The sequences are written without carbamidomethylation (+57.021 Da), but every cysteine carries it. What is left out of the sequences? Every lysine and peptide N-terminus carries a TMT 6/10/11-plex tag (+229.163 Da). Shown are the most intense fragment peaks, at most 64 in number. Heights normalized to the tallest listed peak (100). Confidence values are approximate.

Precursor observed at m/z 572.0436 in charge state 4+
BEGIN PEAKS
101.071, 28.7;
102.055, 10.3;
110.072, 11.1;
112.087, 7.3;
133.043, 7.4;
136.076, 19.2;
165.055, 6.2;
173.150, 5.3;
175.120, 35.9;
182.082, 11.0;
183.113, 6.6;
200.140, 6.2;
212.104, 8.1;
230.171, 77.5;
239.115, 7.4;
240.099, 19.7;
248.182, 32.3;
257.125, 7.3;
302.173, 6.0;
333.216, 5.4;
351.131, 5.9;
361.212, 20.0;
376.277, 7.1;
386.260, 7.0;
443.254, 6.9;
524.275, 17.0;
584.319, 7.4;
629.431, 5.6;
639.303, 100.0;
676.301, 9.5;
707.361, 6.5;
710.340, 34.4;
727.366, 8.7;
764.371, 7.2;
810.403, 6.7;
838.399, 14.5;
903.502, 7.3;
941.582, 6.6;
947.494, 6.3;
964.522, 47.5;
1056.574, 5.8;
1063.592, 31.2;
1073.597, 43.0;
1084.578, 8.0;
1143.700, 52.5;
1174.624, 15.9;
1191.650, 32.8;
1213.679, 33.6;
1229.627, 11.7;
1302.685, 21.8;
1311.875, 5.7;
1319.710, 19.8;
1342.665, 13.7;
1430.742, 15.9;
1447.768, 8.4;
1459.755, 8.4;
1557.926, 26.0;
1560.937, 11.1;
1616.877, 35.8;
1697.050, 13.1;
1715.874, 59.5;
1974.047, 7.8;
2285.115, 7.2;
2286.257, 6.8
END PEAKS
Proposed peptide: MYDAQQQQVGTNKCR
Posterior probability: 0.99
Could also be: none close
Modifications: only the fixed ones
Elemental formula: C89[13C]8H159N27[15N]2O30S2
Calculated monoisotopic mass: 2284.1458 Da
Explained intensity: 50%
Bond coverage: 10 of 14
From protein: Prolow-density lipoprotein receptor-related protein 1 (LRP1, Q07954)
Protein positions: 794-808
Observed mass: 2284.145 Da
Identified fragments: 101.071 Q immonium; 112.087 R-NH3 immonium; 133.043 C(cam) immonium; 136.076 Y immonium; 175.120 y1; 230.171 cleaved tag; 333.216 a1; 361.212 b1; 524.275 b2; 639.303 b3; 710.340 b4; 810.403 a5; 838.399 b5; 947.494 y6-NH3; 964.522 y6; 1063.592 y7; 1174.624 y8-NH3; 1191.650 y8; 1302.685 y9-NH3; 1319.710 y9; 1430.742 y10-NH3; 1447.768 y10

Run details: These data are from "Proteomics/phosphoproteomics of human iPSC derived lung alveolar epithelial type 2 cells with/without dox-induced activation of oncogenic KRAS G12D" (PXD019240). Organism(s): Homo sapiens. Conditions of this sample: strain: iPSC line with NKX2-1 GFP and SFTPC tdTomato reporters; material: iPSC-derived alveolar epithelial type 2 cells; genotype: doxycycline-inducible KRAS G12D in AAVS1; extract: whole proteome; tmt mix: doxycycline vs vehicle. Enzyme used for proteolysis: trypsin. The mass spectrometer used for acquisition was Q Exactive HF-X. Peaks come from MaxQuant's processed lists, in which most multiply charged fragments are given as 1+.